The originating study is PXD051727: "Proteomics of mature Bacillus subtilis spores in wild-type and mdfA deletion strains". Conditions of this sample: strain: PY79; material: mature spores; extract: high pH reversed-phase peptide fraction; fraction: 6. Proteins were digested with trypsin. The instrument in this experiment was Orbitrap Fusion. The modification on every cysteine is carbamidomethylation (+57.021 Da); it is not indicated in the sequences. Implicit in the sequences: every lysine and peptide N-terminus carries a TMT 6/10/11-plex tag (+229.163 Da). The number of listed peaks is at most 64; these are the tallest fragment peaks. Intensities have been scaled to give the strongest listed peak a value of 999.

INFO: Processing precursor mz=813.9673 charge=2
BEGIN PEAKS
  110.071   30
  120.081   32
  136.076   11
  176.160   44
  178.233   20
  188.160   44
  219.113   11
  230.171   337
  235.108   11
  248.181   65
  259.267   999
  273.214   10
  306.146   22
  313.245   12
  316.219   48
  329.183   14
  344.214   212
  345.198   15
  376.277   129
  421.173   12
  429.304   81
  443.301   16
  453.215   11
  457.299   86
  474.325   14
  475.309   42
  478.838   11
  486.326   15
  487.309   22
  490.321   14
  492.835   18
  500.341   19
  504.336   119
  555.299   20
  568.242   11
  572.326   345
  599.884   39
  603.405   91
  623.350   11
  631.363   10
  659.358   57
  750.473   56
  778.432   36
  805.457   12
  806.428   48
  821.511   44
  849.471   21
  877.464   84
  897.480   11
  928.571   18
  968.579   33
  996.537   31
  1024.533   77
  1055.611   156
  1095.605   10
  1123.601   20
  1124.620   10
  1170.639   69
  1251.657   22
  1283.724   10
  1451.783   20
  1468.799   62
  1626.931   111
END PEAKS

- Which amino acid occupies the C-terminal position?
  It is lysine (K).

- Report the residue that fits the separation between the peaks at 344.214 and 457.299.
  That is a gap of 113.085, so it matches leucine or isoleucine (L/I) (residue mass 113.084).

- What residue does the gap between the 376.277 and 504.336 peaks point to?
  The two peaks differ by 128.059; this matches glutamine (Q), residue mass 128.059.

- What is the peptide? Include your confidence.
  NLN(+0.98)SFAFVQK, probability 0.99

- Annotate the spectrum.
  y1+: 376.277
y2+: 504.336
y3+: 603.405
y4+: 750.473
y5+: 821.511
y6+: 968.579
y7+: 1055.611
y8+: 1170.639
y9+: 1283.724
b1+: 344.214
b2+: 457.299
b3+: 572.326
b4+: 659.358
b5+: 806.428
b6+: 877.464
b7+: 1024.533
b8+: 1123.601
b9+: 1251.657
y2-H2O+: 486.326
y2-NH3+: 487.309
b3-NH3+: 555.299
a1+: 316.219
a2+: 429.304
a4+: 631.363
a5+: 778.432
a6+: 849.471
a7+: 996.537
a8+: 1095.605
precursor-NH3++: 805.457
precursor+: 1626.931
internal FA: 219.113
internal SF: 235.108
internal SFA: 306.146
internal N(+0.98)SFA: 421.173
internal SFAF: 453.215
imm F: 120.081
cleaved tag: 230.171